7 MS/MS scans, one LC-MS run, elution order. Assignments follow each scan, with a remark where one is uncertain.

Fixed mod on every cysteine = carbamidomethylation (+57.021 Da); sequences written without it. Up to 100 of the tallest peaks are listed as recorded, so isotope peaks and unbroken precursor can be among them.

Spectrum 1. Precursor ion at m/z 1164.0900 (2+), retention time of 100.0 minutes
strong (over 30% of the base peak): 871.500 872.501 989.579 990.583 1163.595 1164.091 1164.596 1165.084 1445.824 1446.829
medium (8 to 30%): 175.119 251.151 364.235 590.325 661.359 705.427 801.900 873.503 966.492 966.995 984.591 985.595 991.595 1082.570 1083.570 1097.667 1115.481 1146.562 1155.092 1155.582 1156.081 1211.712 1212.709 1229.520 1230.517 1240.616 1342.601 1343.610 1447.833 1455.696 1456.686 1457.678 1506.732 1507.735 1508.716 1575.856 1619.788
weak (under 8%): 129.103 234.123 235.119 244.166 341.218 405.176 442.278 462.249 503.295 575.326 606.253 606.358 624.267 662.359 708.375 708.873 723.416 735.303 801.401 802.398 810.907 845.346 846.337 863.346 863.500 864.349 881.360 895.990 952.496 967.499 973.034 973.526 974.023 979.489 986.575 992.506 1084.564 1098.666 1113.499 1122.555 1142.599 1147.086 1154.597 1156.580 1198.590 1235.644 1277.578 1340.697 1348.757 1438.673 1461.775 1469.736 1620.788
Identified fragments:
175.12,y1 +R
503.30,y4 +SQI
590.33,y5 +S
661.36,y6 +A
871.50,y8 +PL
984.59,y9 +L
1097.67,y10 +I
1211.71,y11 +N
606.36,y11++
1348.76,y12 +H
1445.82,y13 +P
723.42,y13++
952.50,y17++
624.27,b6
881.36,b8 +QE
1115.48,b10 +PH
1229.52,b11 +N
1342.60,b12 +I
1455.70,b13 +L
405.18,b4-H2O
606.25,b6-H2O
735.30,b7-NH3
863.35,b8-H2O
864.35,b8-NH3
1438.67,b13-NH3
1154.60,precursor-H2O++
1155.09,precursor-NH3++
1163.60,precursor++
235.12,int PH
341.22,int NIL
462.25,int PHNI
662.36,y6 isotope
872.50,y8 isotope
873.50,y8 2nd isotope
985.60,y9 isotope
1098.67,y10 isotope
1164.09,precursor++ isotope
1164.60,precursor++ 2nd isotope
1212.71,y11 isotope
1230.52,b11 isotope
1343.61,b12 isotope
1446.83,y13 isotope
1447.83,y13 2nd isotope
Ranked matches:
1) SSTFNSQEPHNILPLASSQIR at M+1, fairly confident
Calculated monoisotopic mass: 2325.1713 Da | Share of listed intensity explained: 60% | Observed mass: 2326.165 Da (M+1 peak)

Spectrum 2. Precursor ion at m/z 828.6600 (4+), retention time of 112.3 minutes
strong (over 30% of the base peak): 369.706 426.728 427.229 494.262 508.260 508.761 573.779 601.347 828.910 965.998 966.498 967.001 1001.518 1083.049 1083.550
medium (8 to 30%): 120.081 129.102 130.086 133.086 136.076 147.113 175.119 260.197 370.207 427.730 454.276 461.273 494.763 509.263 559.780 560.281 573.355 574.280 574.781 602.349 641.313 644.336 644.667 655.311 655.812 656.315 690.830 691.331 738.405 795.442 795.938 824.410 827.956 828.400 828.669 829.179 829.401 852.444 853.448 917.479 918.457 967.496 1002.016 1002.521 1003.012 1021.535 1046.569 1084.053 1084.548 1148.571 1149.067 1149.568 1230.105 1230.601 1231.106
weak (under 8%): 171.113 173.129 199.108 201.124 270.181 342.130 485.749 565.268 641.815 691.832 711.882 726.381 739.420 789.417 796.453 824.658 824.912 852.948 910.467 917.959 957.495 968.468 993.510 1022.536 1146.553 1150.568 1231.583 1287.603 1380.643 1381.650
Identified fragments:
147.11,y1 +K
260.20,y2 +L
461.27,y4 +SN
1021.54,y9
795.44,y14++
917.48,y16++ +ED
966.00,y17++ +P
644.34,y17+++
1001.52,y18++ +A
1083.05,y19++ +Y
1148.57,y20++ +M
1230.11,y21++ +Y
454.28,b4
601.35,b5 +F
738.41,b6 +H
369.71,b6++
852.44,b7 +N
426.73,b7++
508.26,b8++ +Y
1146.55,b9 +M
573.78,b9++
655.31,b10++ +Y
1380.64,b11 +A
690.83,b11++
129.10,y1-H2O
130.09,y1-NH3
565.27,b9-NH3++
573.36,a5
171.11,int TP-CO
199.11,int TP
342.13,int PED
120.08,imm F
136.08,imm Y
370.21,b6++ isotope
427.23,b7++ isotope
427.73,b7++ 2nd isotope
508.76,b8++ isotope
509.26,b8++ 2nd isotope
574.28,b9++ isotope
574.78,b9++ 2nd isotope
602.35,b5 isotope
644.67,y17+++ isotope
655.81,b10++ isotope
656.32,b10++ 2nd isotope
691.33,b11++ isotope
691.83,b11++ 2nd isotope
795.94,y14++ isotope
853.45,b7 isotope
966.50,y17++ isotope
967.00,y17++ 2nd isotope
967.50,y17++ 3rd isotope
1002.02,y18++ isotope
1002.52,y18++ 2nd isotope
1022.54,y9 isotope
1083.55,y19++ isotope
1084.05,y19++ 2nd isotope
1084.55,y19++ 3rd isotope
1149.07,y20++ isotope
1149.57,y20++ 2nd isotope
1230.60,y21++ isotope
1231.11,y21++ 2nd isotope
1381.65,b11 isotope
Ranked matches:
1) RTPVFHNYMYAPEDAEVLRPYSNVSNLK at M+1, fairly confident
Calculated monoisotopic mass: 3309.6241 Da | Share of listed intensity explained: 77% | Observed mass: 3310.611 Da (M+1 peak)

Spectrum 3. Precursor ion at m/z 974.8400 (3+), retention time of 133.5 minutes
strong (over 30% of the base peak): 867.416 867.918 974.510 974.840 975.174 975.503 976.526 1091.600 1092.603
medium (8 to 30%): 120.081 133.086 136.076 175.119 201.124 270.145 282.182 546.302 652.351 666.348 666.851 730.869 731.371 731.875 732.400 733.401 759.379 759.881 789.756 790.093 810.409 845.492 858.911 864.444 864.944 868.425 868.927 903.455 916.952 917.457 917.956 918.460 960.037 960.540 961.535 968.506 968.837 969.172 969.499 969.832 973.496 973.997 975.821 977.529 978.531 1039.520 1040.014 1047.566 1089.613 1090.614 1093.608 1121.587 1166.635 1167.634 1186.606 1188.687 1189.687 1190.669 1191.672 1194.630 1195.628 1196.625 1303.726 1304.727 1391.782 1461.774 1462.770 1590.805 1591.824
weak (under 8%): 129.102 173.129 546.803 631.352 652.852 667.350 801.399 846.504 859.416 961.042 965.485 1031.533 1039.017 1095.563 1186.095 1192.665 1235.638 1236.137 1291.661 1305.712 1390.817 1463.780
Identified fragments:
175.12,y1 +R
631.35,y5
732.40,y6 +T
845.49,y7 +L
976.53,y8 +M
1089.61,y9 +I
1188.69,y10 +V
652.35,y11++ +D
1461.77,y13 +GT
1590.81,y14 +E
864.44,y15++ +H
960.54,b9
1047.57,b10 +S
1194.63,b11 +F
666.35,b12++ +H
730.87,b13++ +E
759.38,b14++ +G
867.42,b16++ +TD
916.95,b17++ +V
1039.02,b19++ +IM
1095.56,b20++ +L
801.40,b15-NH3++
858.91,b16-NH3++
1166.64,a11
968.51,precursor-H2O+++
974.51,precursor+++
120.08,imm F
136.08,imm Y
652.85,y11++ isotope
666.85,b12++ isotope
667.35,b12++ 2nd isotope
731.37,b13++ isotope
731.88,b13++ 2nd isotope
733.40,y6 isotope
759.88,b14++ isotope
859.42,b16-NH3++ isotope
864.94,y15++ isotope
867.92,b16++ isotope
868.43,b16++ 2nd isotope
868.93,b16++ 3rd isotope
917.46,b17++ isotope
917.96,b17++ 2nd isotope
918.46,b17++ 3rd isotope
961.54,b9 isotope
968.84,precursor-H2O+++ isotope
969.17,precursor-H2O+++ 2nd isotope
969.50,precursor-H2O+++ 3rd isotope
974.84,precursor+++ isotope
975.17,precursor+++ 2nd isotope
975.50,precursor+++ 3rd isotope
977.53,y8 isotope
978.53,y8 2nd isotope
1039.52,b19++ isotope
1040.01,b19++ 2nd isotope
1090.61,y9 isotope
1167.63,a11 isotope
1189.69,y10 isotope
1195.63,b11 isotope
1196.63,b11 2nd isotope
1462.77,y13 isotope
1463.78,y13 2nd isotope
Ranked matches:
1) RIGYLAASQSFHEGTDVIMLTTNQIR at M+1, fairly confident
Calculated monoisotopic mass: 2920.4865 Da | Share of listed intensity explained: 70% | Observed mass: 2921.498 Da (M+1 peak)

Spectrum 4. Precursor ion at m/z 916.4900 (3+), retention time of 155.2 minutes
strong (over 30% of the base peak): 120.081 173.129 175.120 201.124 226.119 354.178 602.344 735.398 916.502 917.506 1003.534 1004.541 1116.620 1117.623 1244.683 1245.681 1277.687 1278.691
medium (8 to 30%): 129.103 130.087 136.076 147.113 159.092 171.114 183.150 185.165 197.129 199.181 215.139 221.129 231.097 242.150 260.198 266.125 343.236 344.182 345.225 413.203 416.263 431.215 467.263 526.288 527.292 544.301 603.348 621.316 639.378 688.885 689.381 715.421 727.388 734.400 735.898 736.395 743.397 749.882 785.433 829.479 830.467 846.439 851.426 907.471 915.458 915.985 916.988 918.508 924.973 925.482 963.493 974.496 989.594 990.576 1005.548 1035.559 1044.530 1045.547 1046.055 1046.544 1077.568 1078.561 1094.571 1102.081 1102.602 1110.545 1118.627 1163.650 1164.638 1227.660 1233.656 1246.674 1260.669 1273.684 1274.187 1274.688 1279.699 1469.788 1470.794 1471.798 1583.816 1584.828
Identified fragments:
175.12,y1 +R
345.23,y3 +AV
416.26,y4 +A
602.34,y5 +W
715.42,y6 +L
829.48,y7 +N
1003.53,y9 +SS
1116.62,y10 +L
1244.68,y11 +Q
1469.79,y13 +PQ
735.40,y13++
1583.82,y14 +N
924.97,y16++ +HQ
1045.55,y18++ +LQ
1102.08,y19++ +I
1273.68,y22++ +TEL
201.12,b2 +TV
431.22,b4 +TE
544.30,b5 +L
1163.65,b10
1277.69,b11 +N
1227.66,y11-NH3
413.20,b4-H2O
526.29,b5-H2O
639.38,b6-H2O
1260.67,b11-NH3
743.40,b13-NH3++
907.47,b16-NH3++
173.13,a2
171.11,int AV
226.12,int PQ
231.10,int TE
242.15,int LQ
266.13,int QH
344.18,int TEL
354.18,int PQQ
467.26,int PQQL
159.09,imm W
527.29,b5-H2O isotope
603.35,y5 isotope
735.90,y13++ isotope
736.40,y13++ 2nd isotope
925.48,y16++ isotope
1004.54,y9 isotope
1005.55,y9 2nd isotope
1046.06,y18++ isotope
1117.62,y10 isotope
1118.63,y10 2nd isotope
1245.68,y11 isotope
1246.67,y11 2nd isotope
1274.19,y22++ isotope
1274.69,y22++ 2nd isotope
1278.69,b11 isotope
1279.70,b11 2nd isotope
1470.79,y13 isotope
1471.80,y13 2nd isotope
1584.83,y14 isotope
Ranked matches:
1) TVTELILQHQNPQQLSSNLWAAVR at M+1, fairly confident
Calculated monoisotopic mass: 2745.4562 Da | Share of listed intensity explained: 67% | Observed mass: 2746.448 Da (M+1 peak)

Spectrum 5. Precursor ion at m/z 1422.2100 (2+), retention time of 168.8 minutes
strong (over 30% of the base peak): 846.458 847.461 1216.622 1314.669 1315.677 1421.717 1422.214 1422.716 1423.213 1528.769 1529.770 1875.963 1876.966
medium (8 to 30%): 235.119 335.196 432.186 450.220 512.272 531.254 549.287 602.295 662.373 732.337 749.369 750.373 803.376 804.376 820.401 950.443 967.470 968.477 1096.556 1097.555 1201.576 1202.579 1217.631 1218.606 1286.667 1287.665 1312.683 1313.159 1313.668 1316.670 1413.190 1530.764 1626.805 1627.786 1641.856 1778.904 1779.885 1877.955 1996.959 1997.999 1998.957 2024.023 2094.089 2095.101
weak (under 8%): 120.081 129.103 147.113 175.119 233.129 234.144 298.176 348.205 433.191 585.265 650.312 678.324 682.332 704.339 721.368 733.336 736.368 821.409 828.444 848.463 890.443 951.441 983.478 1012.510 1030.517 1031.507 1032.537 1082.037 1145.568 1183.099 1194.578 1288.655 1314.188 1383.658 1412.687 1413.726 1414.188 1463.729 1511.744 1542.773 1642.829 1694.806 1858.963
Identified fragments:
147.11,y1 +K
234.14,y2 +S
335.20,y3 +T
450.22,y4 +D
549.29,y5 +V
662.37,y6 +L
846.46,y8 +PS
1032.54,y9 +W
1216.62,y11 +PS
1287.67,y12 +A
1528.77,y15 +PGS
1641.86,y16 +L
1778.90,y17 +H
1875.96,y18 +P
2094.09,y20 +AF
1312.68,y25++
749.37,b7
820.40,b8 +A
967.47,b9 +F
1201.58,b11 +PH
1314.67,b12 +L
1626.81,b16
1996.96,b19 +PSW
129.10,y1-H2O
828.44,y8-H2O
1413.73,y14-H2O
1511.74,y15-NH3
1858.96,y18-NH3
1145.57,y22-NH3++
732.34,b7-NH3
803.38,b8-NH3
950.44,b9-NH3
1082.04,b21-H2O++
721.37,a7
1286.67,a12
1421.72,precursor++
235.12,int PH
298.18,int PSL
348.21,int PHL
432.19,int PYGN
512.27,int PSLVD
531.25,int PYGNV
602.30,int PYGNVA
120.08,imm F
433.19,int PYGN isotope
733.34,b7-NH3 isotope
750.37,b7 isotope
804.38,b8-NH3 isotope
821.41,b8 isotope
847.46,y8 isotope
848.46,y8 2nd isotope
951.44,b9-NH3 isotope
968.48,b9 isotope
1202.58,b11 isotope
1217.63,y11 isotope
1315.68,b12 isotope
1316.67,b12 2nd isotope
1422.21,precursor++ isotope
1422.72,precursor++ 2nd isotope
1423.21,precursor++ 3rd isotope
1529.77,y15 isotope
1530.76,y15 2nd isotope
1876.97,y18 isotope
1877.96,y18 2nd isotope
2095.10,y20 isotope
Ranked matches:
1) AFPYGNVAFPHLPGSAPSWPSLVDTSK at M+1, fairly confident
Calculated monoisotopic mass: 2841.4126 Da | Share of listed intensity explained: 84% | Observed mass: 2842.405 Da (M+1 peak)

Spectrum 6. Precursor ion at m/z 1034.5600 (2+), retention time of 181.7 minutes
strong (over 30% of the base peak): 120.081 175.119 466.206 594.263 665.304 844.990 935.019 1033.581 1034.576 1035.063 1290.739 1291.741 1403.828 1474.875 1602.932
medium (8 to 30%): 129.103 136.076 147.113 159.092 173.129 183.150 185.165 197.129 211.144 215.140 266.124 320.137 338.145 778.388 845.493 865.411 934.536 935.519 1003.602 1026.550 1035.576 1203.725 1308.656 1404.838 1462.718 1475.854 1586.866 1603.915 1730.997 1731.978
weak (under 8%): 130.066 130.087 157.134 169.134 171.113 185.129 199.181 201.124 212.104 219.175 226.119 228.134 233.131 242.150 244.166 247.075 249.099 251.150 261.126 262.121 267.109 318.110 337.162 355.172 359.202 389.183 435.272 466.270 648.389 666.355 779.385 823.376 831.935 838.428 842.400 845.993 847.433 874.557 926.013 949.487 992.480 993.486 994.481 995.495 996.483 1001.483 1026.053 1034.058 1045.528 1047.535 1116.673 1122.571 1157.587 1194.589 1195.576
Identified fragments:
175.12,y1 +R
435.27,y3 +LF
648.39,y5 +NV
874.56,y7 +LL
1003.60,y8 +E
1116.67,y9 +L
1203.73,y10 +S
1290.74,y11 +S
1403.83,y12 +L
1474.88,y13 +A
1602.93,y14 +Q
1731.00,y15 +Q
934.54,y16++ +H
338.15,b3 +AQ(deam)H
466.21,b4 +Q
594.26,b5 +Q
665.30,b6 +A
778.39,b7 +L
865.41,b8 +S
1194.59,b11 +SLE
926.01,y16-NH3++
320.14,b3-H2O
1047.54,b10-H2O
1026.05,precursor-NH3++
157.13,int AL-CO
173.13,int LS-CO
185.13,int AL
201.12,int LS
228.13,int LN
266.12,int HQ
267.11,int Q(deam)H
120.08,imm F
779.39,b7 isotope
1026.55,precursor-NH3++ isotope
1291.74,y11 isotope
1404.84,y12 isotope
Ranked matches:
1) AQ(deam)HQQALSSLELLNVLFR, leaning
2) AQHQ(deam)QALSSLELLNVLFR, doubtful
The doubt is over which residue is modified.
Observed mass: 2067.105 Da

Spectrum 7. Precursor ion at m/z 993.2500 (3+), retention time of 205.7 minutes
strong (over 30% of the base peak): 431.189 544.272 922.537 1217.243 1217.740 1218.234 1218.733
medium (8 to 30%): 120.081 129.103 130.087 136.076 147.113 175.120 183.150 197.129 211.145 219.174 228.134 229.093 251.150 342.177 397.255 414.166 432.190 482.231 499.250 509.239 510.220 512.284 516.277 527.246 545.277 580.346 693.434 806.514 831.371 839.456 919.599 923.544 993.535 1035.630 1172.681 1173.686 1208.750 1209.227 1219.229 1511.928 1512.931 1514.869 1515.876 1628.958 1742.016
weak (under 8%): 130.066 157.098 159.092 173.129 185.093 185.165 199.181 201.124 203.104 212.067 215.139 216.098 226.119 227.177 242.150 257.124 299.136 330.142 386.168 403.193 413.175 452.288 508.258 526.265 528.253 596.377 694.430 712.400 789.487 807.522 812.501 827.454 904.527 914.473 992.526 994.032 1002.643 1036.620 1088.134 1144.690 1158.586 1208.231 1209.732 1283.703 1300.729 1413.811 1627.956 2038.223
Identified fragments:
147.11,y1 +K
397.26,y3 +HL
512.28,y4 +D
712.40,y6 +TV
922.54,y8 +PL
1035.63,y9 +L
1172.68,y10 +H
1300.73,y11 +Q
1413.81,y12 +L
1514.87,y13 +T
1627.96,y14 +L
1217.24,y21++
203.10,b2 +TT
431.19,b4 +NN
544.27,b5 +I
129.10,y1-H2O
130.09,y1-NH3
904.53,y8-H2O
1283.70,y11-NH3
1208.23,y21-H2O++
185.09,b2-H2O
299.14,b3-H2O
413.18,b4-H2O
414.17,b4-NH3
526.27,b5-H2O
527.25,b5-NH3
403.19,a4
516.28,a5
330.14,int TNN
342.18,int NNI
452.29,int PLLQ
580.35,int PLLQQ
693.43,int PLLQQI
432.19,b4 isotope
528.25,b5-NH3 isotope
545.28,b5 isotope
923.54,y8 isotope
1173.69,y10 isotope
1217.74,y21++ isotope
1218.23,y21++ 2nd isotope
1218.73,y21++ 3rd isotope
1515.88,y13 isotope
1628.96,y14 isotope
Ranked matches:
1) TTNNIPLLQQILLTLQHLPLTVDHLK at M+1, fairly confident
Calculated monoisotopic mass: 2975.7172 Da | Share of listed intensity explained: 62% | Observed mass: 2976.728 Da (M+1 peak)

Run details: The analysed material came from Homo sapiens. Recorded for this sample: run type: fraction series; strain: HEK293; material: cells; dose: 250 µg peptide; fraction: 06. The enzyme used for digestion was trypsin. Fragmentation by HCD.